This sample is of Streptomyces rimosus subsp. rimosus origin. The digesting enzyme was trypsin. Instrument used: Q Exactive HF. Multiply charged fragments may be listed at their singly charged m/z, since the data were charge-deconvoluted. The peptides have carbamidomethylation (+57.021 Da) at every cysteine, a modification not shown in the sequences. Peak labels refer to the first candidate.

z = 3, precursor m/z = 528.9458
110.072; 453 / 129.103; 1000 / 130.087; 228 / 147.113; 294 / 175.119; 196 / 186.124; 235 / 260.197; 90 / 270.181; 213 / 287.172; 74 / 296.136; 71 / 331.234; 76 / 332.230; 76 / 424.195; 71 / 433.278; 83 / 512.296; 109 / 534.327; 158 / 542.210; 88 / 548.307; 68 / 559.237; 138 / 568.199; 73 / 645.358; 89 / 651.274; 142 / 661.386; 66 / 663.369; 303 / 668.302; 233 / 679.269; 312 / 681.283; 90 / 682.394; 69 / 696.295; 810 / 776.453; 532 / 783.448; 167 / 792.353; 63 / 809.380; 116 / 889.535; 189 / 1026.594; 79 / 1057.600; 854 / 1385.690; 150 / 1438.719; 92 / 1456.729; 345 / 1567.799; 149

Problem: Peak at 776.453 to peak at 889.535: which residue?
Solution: The residue matching the gap of 113.082 is leucine or isoleucine (L/I), residue mass 113.084.

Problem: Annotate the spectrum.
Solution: 147.11 y1, 332.23 y3, 433.28 y4, 534.33 y5, 663.37 y6, 776.45 y7, 889.54 y8, 1026.59 y9, 1385.69 y12, 1456.73 y13, 559.24 b5, 696.30 b6, 809.38 b7, 1438.72 b13, 129.10 y1-H2O, 130.09 y1-NH3, 645.36 y6-H2O, 542.21 b5-NH3, 679.27 b6-NH3, 792.35 b7-NH3, 287.17 a3, 668.30 a6, 186.12 int GK, 110.07 imm H

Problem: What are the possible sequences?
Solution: {"KADEDHLLETTGKK": "99%"}

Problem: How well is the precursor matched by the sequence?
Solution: The calculated m/z equals 528.9458; accordingly, the error equals 0.0 ppm.

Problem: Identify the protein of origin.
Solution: Ketol-acid reductoisomerase (NADP(+)) (ilvC, A0ABY3YYL1), residues 307 to 320.

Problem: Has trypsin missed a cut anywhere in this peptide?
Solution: It contains 2, located after K1 and K13.

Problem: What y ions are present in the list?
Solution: y1, y3, y4, y5, y6, y7, y8, y9, y12 and y13.